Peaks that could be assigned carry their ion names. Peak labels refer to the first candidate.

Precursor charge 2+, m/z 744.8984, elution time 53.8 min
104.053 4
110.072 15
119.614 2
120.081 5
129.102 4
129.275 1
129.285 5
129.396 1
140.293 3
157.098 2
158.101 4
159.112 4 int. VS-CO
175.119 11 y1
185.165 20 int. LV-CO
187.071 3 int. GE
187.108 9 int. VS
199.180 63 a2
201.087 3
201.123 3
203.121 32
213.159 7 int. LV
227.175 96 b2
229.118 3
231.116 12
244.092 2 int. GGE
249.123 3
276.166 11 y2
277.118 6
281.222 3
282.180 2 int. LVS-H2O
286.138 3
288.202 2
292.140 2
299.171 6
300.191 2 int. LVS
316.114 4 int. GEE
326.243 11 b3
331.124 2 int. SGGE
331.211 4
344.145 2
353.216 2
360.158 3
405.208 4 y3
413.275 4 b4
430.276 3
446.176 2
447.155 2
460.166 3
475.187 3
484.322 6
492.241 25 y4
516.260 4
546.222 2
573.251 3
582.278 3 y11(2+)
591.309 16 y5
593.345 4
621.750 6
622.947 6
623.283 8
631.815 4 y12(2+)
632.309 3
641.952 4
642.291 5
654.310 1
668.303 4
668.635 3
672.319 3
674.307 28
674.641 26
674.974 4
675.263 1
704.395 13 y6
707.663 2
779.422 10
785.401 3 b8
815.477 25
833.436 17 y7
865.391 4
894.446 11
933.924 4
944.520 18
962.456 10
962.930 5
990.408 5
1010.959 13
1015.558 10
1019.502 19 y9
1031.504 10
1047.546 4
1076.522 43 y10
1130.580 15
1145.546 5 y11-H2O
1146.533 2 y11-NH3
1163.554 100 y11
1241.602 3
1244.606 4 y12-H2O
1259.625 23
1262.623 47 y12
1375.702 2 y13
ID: LLVSGGEELVSETR
Reliability: confident, 99%
Alternative assignments: none close
Theoretical neutral mass: 1487.7831 Da
Mass error: -0.6 ppm
Matched intensity: 56%
Protein match: Uroporphyrinogen decarboxylase (hemE, A1B852)
Position in protein: 292-305
Organism: Paracoccus denitrificans
Residues whose order the peaks leave open: G6-E7
Probable co-eluting peptide: MVEDAEAPYPVLR (2+), giving b2 231.116, y2 288.202, b3 360.158, b4 475.187, y4 484.322, b5 546.222, b6 675.263, y7 815.477, y8 944.520, y9 1015.558, y10 1130.580, y11 1259.625

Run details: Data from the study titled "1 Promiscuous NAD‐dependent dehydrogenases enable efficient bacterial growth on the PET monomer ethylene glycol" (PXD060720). Organism: Paracoccus denitrificans SD1. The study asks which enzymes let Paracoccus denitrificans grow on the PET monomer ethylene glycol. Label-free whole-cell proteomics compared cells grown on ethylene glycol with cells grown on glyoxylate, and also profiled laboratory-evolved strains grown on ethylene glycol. Protease for the digest: trypsin. Precursors were fragmented using HCD; instrument: Orbitrap Exploris 480.